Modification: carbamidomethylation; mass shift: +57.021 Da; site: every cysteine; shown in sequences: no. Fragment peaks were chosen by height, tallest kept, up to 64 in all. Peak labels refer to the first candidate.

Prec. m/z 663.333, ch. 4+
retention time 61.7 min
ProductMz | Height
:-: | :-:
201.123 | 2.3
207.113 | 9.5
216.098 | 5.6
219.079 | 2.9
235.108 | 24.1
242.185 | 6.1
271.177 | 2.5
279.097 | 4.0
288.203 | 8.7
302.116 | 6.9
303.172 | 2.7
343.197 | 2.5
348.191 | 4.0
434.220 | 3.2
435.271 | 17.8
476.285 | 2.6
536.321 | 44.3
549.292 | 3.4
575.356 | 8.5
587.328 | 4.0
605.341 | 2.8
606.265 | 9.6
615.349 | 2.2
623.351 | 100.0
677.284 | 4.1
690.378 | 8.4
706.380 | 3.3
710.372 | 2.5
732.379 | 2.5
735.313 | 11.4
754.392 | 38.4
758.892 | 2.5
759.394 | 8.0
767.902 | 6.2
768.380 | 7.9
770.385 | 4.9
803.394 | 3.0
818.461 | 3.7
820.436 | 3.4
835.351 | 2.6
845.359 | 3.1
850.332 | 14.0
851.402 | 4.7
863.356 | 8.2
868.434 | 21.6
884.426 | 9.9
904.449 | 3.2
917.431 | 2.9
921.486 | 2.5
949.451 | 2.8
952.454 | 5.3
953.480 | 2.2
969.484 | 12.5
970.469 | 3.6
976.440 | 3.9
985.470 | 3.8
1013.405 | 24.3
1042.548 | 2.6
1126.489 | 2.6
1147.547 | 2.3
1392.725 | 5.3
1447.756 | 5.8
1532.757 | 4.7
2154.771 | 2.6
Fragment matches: 288.203 [y(2)] | 435.271 [y(3)] | 536.321 [y(4)] | 623.351 [y(5)] | 754.392 [y(6)] | 868.434 [y(7)] | 969.484 [y(8)] | 768.380 [y(21)^3] | 235.108 [b(2)] | 348.191 [b(3)] | 476.285 [b(4)] | 575.356 [b(5)] | 690.378 [b(6)] | 1392.725 [b(13)] | 732.379 [b(14)^2] | 271.177 [y(2)-17] | 605.341 [y(5)-18] | 303.172 [y(5)-18^2] | 851.402 [y(7)-17] | 952.454 [y(8)-17] | 1532.757 [b(15)-18] | 207.113 [a(2)] | 216.098 [TN internal] | 219.079 [M[Oxidation]A internal] | 242.185 [LK internal] | 343.197 [KVD internal]
Putative peptide: YALKVDKPASTM[Oxidation]AASMTNMSTFLR
Posterior probability: 70%
Alternatives: YALKVDKPASTMAASM[Oxidation]TNMSTFLR, 30%
The fragments leave the site open.
Observed mass: 2649.303 Da
Looks chimeric with: LM[Oxidation]ATEDWLYDEGDDATK [z=3] - 677.284 [b(6)] | 735.313 [y(7)] | 863.356 [b(7)] | 976.440 [b(8)] | 1013.405 [y(9)] | 1126.489 [y(10)]

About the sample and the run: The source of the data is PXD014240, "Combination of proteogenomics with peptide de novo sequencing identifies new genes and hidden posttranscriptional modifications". The sample derives from Sordaria macrospora. Recorded for this sample: strain: R19027 (wild type); genotype: wild type; genome: PRJNA391581; material: mycelium; time: 7 days; medium: BMM liquid medium; method: trypsin digestion, pH 8. For digestion, trypsin was used.